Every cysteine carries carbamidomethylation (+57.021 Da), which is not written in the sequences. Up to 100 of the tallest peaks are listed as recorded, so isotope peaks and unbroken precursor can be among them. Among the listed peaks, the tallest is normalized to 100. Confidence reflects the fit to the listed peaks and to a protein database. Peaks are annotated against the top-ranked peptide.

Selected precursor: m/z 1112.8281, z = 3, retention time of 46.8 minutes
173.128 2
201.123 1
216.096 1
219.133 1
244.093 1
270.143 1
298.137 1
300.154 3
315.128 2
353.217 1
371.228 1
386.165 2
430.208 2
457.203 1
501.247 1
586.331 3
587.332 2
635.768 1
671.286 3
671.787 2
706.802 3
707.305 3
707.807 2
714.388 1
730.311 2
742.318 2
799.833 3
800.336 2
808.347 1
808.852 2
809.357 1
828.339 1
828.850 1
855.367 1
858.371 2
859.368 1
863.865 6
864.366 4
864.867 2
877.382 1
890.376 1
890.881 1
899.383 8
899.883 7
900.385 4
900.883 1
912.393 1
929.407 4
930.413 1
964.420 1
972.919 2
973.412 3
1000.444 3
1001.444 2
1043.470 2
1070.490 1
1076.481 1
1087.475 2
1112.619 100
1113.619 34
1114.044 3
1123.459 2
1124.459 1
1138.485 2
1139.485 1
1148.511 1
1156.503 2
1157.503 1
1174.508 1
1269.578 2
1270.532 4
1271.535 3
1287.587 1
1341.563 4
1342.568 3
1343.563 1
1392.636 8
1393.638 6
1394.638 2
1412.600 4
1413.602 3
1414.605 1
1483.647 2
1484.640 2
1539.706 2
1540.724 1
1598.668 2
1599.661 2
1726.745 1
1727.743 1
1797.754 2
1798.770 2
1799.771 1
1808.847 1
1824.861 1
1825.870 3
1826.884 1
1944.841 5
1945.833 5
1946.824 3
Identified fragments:
899.383	b17++
1392.636	y15
899.883	b17++ isotope
863.865	b16++
1393.638	y15 isotope
1944.841	b18
1945.833	b18 isotope
1412.600	b13
1341.563	b12
1270.532	b11
864.366	b16++ isotope
900.385	b17++ 2nd isotope
671.286	b12++
799.833	b15++
973.412	b18++ isotope
1342.568	b12 isotope
706.802	b13++
1946.824	b18 2nd isotope
1413.602	b13 isotope
1271.535	b11 isotope
707.305	b13++ isotope
864.867	b16++ 2nd isotope
1483.647	b14
1598.668	b15
1797.754	b17
972.919	b18++
1123.459	b10
800.336	b15++ isotope
671.787	b12++ isotope
430.208	int. PFGQ
1798.770	b17 isotope
1599.661	b15 isotope
315.128	int. ADQ
1539.706	y16
1394.638	y15 2nd isotope
386.165	int. AADQ
742.318	b14++
1484.640	b14 isotope
707.807	b13++ 2nd isotope
501.247	int. PFGQA
877.382	b8
216.096	int. DQ-CO
635.768	b11++
1414.605	b13 2nd isotope
890.881	b17-H2O++ isotope
201.123	y2-H2O
1148.511	y13
900.883	b17++ 3rd isotope
1343.563	b12 2nd isotope
244.093	int. DQ
219.133	y2
298.137	b3
1124.459	b10 isotope
1799.771	b17 2nd isotope
890.376	b17-H2O++
1726.745	b16
270.143	a3
1727.743	b16 isotope
Proposed peptides:
1. APEAAWNHDMFAAADQAFPFGQAGGDQAASSIS 99%
Chemical formula: C146H206N40O49S; Intensity explained: 42%; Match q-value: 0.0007; Cleavage: one end was not made by the enzyme

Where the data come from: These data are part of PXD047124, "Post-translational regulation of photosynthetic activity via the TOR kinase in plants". The sample was sourced from Nicotiana benthamiana. The digest was prepared with trypsin. MS/MS on Q Exactive, fragmentation by HCD.